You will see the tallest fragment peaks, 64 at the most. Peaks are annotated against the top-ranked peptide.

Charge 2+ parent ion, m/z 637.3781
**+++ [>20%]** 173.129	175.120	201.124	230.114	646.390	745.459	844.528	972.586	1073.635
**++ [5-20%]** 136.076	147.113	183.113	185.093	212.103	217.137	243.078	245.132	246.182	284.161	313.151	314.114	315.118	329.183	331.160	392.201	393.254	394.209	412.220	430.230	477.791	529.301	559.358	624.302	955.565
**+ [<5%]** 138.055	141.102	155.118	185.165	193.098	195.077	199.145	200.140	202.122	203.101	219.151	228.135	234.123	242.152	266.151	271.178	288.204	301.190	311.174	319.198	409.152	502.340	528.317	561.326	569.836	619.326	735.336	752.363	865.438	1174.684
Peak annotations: y1 +R = 175.120; y2 +I = 288.204; y4 +TL = 502.340; y5 +G = 559.358; y6 +S = 646.390; y7 +V = 745.459; y8 +V = 844.528; y9 +Q = 972.586; y10 +T = 1073.635; y11 +T = 1174.684; b2 +VT = 201.124; b4 +TQ = 430.230; b5 +V = 529.301; y2-NH3 = 271.178; y9-NH3 = 955.565; y9-H2O²⁺ = 477.791; y10-H2O²⁺ = 528.317; b2-H2O = 183.113; b3-H2O = 284.161; b4-H2O = 412.220; a2 = 173.129; int. TT-H2O = 185.093; int. VV = 199.145; int. QV-CO = 200.140; int. TT = 203.101; int. TQ-H2O = 212.103; int. QV = 228.135; int. TQ = 230.114; int. TQV-H2O = 311.174; int. TTQ-H2O = 313.151; int. TQV = 329.183; int. TTQ = 331.160
Candidates:
1. VTTQVVSGTLIR | 99%
Molecular formula: C55H100N16O18
Theoretical neutral mass: 1272.7402 Da
Precursor error: +1.2 ppm
Share of listed intensity explained: 75%
Bonds covered: 10 of 11
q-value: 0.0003
Precursor neutral mass: 1272.742 Da
Order not fixed by the main ion series: T9-L10

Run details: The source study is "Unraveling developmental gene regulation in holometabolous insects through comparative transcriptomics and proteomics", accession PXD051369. The origin of the sample is Bombyx mori. The sample: material: whole animal; time: pupa, day 3 post-pupation; stage: pupa. The peptides come from proteins digested with trypsin. How were the spectra acquired? On Orbitrap Exploris 480, using HCD.